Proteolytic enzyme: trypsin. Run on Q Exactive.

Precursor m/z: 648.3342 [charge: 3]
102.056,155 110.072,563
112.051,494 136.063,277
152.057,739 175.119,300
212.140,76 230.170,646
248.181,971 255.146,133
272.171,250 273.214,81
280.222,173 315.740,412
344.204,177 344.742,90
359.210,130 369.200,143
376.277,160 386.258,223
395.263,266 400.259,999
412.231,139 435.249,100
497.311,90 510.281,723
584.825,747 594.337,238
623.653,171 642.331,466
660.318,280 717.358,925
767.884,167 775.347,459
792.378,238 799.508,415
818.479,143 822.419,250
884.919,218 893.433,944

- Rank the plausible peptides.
  1) [+229.1629]-EWDDWK[+229.1629]DTHPR (confidence 0.99)

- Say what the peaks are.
  102.056 = immonium E, 110.072 = immonium H, 175.119 = y(1), 230.170 = cleaved tag, 255.146 = y(2)-17, 272.171 = y(2), 359.210 = b(1), 510.281 = y(4), 584.825 = y(7)^2+, 660.318 = b(3), 717.358 = b(7)^2+, 767.884 = b(8)^2+, 775.347 = b(4)

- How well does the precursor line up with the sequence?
  The theoretical value, m/z 648.3319, yields a relative error of +3.5 ppm.

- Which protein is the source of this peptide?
  Immunoglobulin-binding protein 1 family member C (IGBP1C, A0A1W2PR95), residues 321 to 331; number of other genes with the same peptide: 1.

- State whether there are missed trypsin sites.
  1 (after K6).